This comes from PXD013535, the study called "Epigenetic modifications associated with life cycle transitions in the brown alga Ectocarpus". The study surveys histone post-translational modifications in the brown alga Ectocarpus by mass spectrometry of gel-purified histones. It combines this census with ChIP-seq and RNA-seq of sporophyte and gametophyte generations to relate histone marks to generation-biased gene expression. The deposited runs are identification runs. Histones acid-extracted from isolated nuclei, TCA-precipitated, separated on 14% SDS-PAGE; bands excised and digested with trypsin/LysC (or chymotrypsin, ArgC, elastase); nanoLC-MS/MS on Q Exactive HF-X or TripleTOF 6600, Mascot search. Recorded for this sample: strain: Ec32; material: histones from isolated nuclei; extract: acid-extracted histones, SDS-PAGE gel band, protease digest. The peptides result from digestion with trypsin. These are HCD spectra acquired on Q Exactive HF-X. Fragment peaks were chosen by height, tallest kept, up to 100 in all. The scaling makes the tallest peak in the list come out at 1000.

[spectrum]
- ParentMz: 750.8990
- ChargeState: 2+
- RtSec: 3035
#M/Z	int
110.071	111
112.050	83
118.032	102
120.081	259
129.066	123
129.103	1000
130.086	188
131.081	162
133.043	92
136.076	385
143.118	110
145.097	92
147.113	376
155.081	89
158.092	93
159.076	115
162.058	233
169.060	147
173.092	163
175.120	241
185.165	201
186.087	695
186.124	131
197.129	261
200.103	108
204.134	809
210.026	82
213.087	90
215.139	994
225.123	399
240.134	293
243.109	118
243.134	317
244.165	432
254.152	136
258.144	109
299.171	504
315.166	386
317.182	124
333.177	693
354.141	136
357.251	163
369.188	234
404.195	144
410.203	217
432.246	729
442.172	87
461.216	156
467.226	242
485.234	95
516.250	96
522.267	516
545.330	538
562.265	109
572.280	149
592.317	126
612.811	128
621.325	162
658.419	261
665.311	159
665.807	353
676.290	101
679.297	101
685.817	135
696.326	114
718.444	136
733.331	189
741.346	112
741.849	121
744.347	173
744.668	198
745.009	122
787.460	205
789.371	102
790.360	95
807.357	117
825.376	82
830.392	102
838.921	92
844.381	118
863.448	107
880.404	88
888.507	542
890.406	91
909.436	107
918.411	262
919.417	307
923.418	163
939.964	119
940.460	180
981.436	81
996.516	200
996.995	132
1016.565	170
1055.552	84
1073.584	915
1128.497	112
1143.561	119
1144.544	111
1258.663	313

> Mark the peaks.
147.113  y1 +K
204.134  y2 +G
333.177  y3 +E
432.246  y4 +V
545.330  y5 +I
658.419  y6 +I
787.460  y7 +E
888.507  y8 +T
1016.565  y9 +Q
1073.584  y10 +G
1258.663  y12 +GQ
243.134  b2 +EL
485.234  b5 +GQG
129.103  y1-H2O
130.086  y1-NH3
186.124  y2-H2O
315.166  y3-H2O
592.317  y11-H2O++
621.325  y12-NH3++
225.123  b2-H2O
410.203  b4-H2O
467.226  b5-H2O
696.326  b7-H2O
825.376  b8-H2O
215.139  a2
243.109  internal GQG
299.171  internal LGQ

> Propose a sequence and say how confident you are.
1. ELGQGQTEIIVEGK (99%)

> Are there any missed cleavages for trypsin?
There are none.

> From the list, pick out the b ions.
b2 and b5.